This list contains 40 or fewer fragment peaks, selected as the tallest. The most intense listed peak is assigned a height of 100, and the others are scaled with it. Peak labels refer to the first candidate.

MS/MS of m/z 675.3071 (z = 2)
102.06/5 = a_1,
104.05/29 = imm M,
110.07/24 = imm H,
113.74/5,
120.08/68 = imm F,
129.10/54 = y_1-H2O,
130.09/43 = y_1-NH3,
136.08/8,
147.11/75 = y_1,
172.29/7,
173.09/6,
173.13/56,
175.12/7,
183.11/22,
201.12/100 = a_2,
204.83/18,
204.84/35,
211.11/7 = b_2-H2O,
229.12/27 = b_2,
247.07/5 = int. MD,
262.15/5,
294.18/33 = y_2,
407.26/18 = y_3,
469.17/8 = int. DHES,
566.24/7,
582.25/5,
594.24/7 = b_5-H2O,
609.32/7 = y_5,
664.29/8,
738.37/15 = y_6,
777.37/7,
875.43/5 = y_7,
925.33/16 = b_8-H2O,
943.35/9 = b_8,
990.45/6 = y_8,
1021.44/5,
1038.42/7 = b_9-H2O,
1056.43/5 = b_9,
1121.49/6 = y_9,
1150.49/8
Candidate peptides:
1) EVMDHESDLFK [99%]
Modified residues: none | Precursor mass error: +2.0 ppm | Intensity explained: 73% | Backbone bonds with an ion: 8 of 10 | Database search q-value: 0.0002 | Stretches of unproven order: E1-V2, S7-D8
Apparently also in the isolation window: SIEDELDASESR, 2+, precursor 675.81. Ions: y_1 175.12, y_2 262.15, y_6 664.29, y_7 777.37, y_9 1021.44, y_10 1150.49

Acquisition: Digest: trypsin. Data were collected on Q Exactive.